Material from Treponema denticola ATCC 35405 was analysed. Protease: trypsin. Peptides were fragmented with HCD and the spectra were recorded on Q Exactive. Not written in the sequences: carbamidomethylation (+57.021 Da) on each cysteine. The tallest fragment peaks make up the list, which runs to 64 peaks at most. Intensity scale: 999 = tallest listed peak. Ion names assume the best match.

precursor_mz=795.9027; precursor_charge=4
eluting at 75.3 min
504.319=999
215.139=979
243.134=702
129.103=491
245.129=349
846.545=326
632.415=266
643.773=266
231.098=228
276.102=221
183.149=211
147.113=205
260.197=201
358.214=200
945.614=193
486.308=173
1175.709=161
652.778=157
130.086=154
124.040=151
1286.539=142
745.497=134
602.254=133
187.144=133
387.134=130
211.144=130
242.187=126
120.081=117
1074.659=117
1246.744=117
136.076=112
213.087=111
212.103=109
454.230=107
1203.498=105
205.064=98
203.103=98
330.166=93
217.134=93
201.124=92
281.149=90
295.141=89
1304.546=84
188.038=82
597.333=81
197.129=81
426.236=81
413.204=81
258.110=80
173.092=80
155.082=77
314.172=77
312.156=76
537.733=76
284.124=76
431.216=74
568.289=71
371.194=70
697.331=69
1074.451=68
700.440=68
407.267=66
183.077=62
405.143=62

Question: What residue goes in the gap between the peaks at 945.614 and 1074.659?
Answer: For a gap of 129.045, the match is glutamate (E), with residue mass 129.043.

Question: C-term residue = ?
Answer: Lysine, i.e. K.

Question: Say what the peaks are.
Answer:
y(1) +K 147.113
y(2) +I 260.197
y(3) +F 407.267
y(4) +P 504.319
y(5) +K 632.415
y(6) +L 745.497
y(7) +T 846.545
y(8) +V 945.614
y(9) +E 1074.659
y(10) +T 1175.709
y(11) +A 1246.744
b(2) +LE 243.134
b(3) +A 314.172
b(4) +G 371.194
y(1)-H2O 129.103
y(1)-NH3 130.086
y(2)-H2O 242.187
y(4)-H2O 486.308
b(5)-CH4SO 454.230
a(2) 215.139
internal AT-H2O 155.082
internal AT 173.092
internal PL-CO 183.149
internal VT 201.124
internal TE-CO 203.103
internal GM(+15.99) 205.064
internal PL 211.144
internal TE-H2O 213.087
internal PF-CO 217.134
internal TE 231.098
internal PF 245.129
internal EAG 258.110
internal AGM(+15.99) 276.102
internal TEV-H2O 312.156
internal TEV 330.166
internal PFI 358.214
internal EAGM(+15.99) 405.143
internal TEVT 431.216
internal PLYGH 568.289
internal PLYGHE 697.331
imm(F) 120.081
imm(Y) 136.076

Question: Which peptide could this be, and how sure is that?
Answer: LEAGM(+15.99)PLYGHEM(+15.99)TEETLATEVTLKPFIK
Est. probability: 99%

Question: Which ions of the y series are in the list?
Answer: y1, y2, y3, y4, y5, y6, y7, y8, y9, y10 and y11.

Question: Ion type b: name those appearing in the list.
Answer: b2, b3 and b4.